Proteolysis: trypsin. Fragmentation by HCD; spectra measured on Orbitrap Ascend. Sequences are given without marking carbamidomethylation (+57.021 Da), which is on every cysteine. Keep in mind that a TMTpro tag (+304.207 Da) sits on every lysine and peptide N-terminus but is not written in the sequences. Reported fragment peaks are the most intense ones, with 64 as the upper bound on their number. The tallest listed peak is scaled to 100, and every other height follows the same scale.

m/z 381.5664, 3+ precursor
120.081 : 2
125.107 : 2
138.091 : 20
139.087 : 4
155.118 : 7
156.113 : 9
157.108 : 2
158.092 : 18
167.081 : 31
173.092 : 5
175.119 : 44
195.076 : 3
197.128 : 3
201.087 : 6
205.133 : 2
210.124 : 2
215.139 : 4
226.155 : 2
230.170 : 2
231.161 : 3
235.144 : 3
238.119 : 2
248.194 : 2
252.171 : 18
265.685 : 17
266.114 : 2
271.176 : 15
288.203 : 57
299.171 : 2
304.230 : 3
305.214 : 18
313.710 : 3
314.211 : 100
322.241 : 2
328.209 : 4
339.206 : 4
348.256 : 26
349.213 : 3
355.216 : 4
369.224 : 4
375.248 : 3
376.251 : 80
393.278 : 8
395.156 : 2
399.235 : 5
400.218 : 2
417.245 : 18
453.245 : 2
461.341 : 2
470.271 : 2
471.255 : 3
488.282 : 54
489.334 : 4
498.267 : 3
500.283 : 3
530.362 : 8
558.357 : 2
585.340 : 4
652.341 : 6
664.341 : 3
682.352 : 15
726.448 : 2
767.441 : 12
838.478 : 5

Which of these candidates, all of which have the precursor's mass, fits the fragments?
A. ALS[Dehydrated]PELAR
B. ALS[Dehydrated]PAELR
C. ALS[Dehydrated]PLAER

Option B. Compare the matched b and y ions: 7 for A, 10 for B and 7 for C.

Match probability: 0.90
Ion assignments: 376.251 is b_1, 288.203 is y_2, 488.282 is y_4, 175.119 is y_1, 167.081 is internal-S[Dehydrated]P, 348.256 is a_1, 417.245 is y_3, 305.214 is whole tag, 158.092 is y_1-NH3, 271.176 is y_2-NH3, 767.441 is y_7, 530.362 is a_3, 201.087 is internal-AE, 399.235 is y_3-H2O, 173.092 is internal-AE-CO, 489.334 is b_2, 139.087 is internal-S[Dehydrated]P-CO, 585.340 is y_5, 471.255 is y_4-NH3, 470.271 is y_4-H2O, 558.357 is b_3, 238.119 is internal-S[Dehydrated]PA, 157.108 is y_1-H2O, 400.218 is y_3-NH3, 461.341 is a_2, 726.448 is b_5